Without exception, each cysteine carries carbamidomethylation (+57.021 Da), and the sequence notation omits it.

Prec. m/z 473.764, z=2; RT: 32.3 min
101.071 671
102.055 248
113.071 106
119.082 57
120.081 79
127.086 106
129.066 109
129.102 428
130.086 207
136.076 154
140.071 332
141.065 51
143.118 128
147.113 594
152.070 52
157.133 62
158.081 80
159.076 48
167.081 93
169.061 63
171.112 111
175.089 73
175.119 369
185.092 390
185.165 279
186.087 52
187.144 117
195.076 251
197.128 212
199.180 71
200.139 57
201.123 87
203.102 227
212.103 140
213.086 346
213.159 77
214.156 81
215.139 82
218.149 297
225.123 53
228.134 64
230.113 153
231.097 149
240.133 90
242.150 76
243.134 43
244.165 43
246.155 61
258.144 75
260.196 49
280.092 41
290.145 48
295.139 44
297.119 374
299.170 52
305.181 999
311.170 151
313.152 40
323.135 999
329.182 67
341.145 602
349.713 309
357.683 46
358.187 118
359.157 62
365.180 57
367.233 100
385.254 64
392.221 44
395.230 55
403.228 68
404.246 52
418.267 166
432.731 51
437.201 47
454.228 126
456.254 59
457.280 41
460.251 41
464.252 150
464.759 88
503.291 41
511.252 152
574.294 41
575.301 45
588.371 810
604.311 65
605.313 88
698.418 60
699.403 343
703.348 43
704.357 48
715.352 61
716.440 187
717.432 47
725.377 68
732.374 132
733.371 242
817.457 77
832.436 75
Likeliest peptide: ETQLGISAK (0.99)
Modified residues: none | Formula: C40H71N11O15 | Theoretical neutral mass: 945.5131 Da | Explained intensity: 47% | Bond coverage: 6 of 8 | Measured neutral mass: 945.513 Da | Residues whose order the peaks leave open: E1-T2, L4-G5
Assignments:
m/z 101.071: immonium Q
m/z 102.055: a1
m/z 129.102: y1-18
m/z 130.086: y1-17
m/z 147.113: y1
m/z 200.139: y2-18
m/z 201.123: y2-17
m/z 203.102: a2
m/z 213.086: b2-18
m/z 218.149: y2
m/z 231.097: b2
m/z 240.133: internal GIS-18
m/z 258.144: internal GIS
m/z 299.170: internal QLG
m/z 305.181: y3
m/z 329.182: internal GISA
m/z 341.145: b3-18
m/z 349.713: y7-18^2
m/z 359.157: b3
m/z 418.267: y4
m/z 454.228: b4-18
m/z 457.280: y5-18
m/z 464.759: parent-18^2
m/z 511.252: b5-18
m/z 588.371: y6
m/z 698.418: y7-18
m/z 699.403: y7-17

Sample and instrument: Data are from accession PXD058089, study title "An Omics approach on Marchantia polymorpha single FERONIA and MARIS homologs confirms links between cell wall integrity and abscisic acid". The sample material stems from Marchantia polymorpha. Sample conditions: run type: fraction series; material: thallus with rhizoids; pooled conditions: Tak-1, Tak-2, Mpfer-1, Mpmri-1; extract: strong cation exchange fractionation; fraction: SCX fraction 5. Proteolysis was carried out with trypsin. Acquisition: HCD on Q Exactive Plus.